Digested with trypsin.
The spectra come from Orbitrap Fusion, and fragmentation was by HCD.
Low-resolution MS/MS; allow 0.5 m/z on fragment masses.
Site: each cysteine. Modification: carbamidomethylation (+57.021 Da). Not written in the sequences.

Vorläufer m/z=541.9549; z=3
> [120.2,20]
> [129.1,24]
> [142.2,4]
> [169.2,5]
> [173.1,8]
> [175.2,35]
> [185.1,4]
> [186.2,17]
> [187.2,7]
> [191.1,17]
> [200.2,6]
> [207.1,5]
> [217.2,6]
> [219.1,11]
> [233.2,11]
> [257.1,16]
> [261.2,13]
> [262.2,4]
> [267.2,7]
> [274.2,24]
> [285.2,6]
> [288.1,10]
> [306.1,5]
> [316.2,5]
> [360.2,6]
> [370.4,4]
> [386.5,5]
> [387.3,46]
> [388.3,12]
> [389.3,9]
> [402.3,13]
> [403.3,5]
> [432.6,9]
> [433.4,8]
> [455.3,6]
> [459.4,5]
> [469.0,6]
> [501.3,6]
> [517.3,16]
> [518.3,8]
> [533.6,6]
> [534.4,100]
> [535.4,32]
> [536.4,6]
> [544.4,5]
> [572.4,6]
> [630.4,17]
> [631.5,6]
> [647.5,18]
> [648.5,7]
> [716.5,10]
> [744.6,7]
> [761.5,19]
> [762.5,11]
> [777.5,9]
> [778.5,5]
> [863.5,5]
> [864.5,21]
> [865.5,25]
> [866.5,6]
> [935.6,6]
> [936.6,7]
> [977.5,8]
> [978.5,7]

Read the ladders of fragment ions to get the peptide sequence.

The precursor ion (m/z 541.9549, charge 3+) has a neutral mass of 1622.843 Da.

y ladder, read from the C-terminal end, beginning with water plus a proton (19.018):
y1 175.2: +156.2 = R
y2 274.2: +99.0 = V
y3 387.3: +113.1 = L/I
y4 534.4: +147.1 = F
y5 647.5: +113.1 = L/I
y6 761.5: +114.0 = N
Subtract the last y ion from the whole peptide (MH+): 862.4 = residues left unassigned

Stepping through the b ions from the N-terminus, beginning from a proton (1.007):
b2 186.2: +185.2 = perhaps A + N, or G + K/Q (order unknown)
b3 285.2: +99.0 = V
b5 501.3: +216.1 = perhaps D + T, or E + S (order unknown)
b6 572.4: +71.1 = A
b8 716.5: +144.1 = perhaps G + S (order unknown)
b9 863.5: +147.0 = perhaps F, or M(+15.99)
b10 977.5: +114.0 = N

Result: <gap 185.2>V<gap 216.1>A<gap 144.1><gap 147.0>NLFLVR, incomplete where a mass is shown. L = Leu or Ile.

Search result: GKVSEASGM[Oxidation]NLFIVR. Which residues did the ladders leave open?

GK accounts for the 185.2 gap (calc. 185.116).
SE accounts for the 216.1 gap (calc. 216.075).
SG accounts for the 144.1 gap (calc. 144.053).
M[Oxidation] accounts for the 147.0 gap (calc. 147.035).
Total: 1622.845 Da calculated, 1622.843 Da from the precursor.

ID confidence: almost certain, 99%
Peak annotations:
ion	m/z
imm(F)	120.2
b2-NH3+	169.2
y1+	175.2
b2+	186.2
y2-NH3+ or a3+	257.1
b3-H2O+	267.2
y2+	274.2
b3+	285.2
y3-NH3+	370.4
y3+	387.3
y3+ isotope	388.3
b9++	432.6
b5+	501.3
y4+	534.4
y4+ isotope	535.4
a6+	544.4
b6+	572.4
y5-NH3+	630.4
y5-NH3+ isotope	631.5
y5+	647.5
y5+ isotope	648.5
b8+	716.5
y6+	761.5
y6+ isotope	762.5
b9+	863.5
b10+	977.5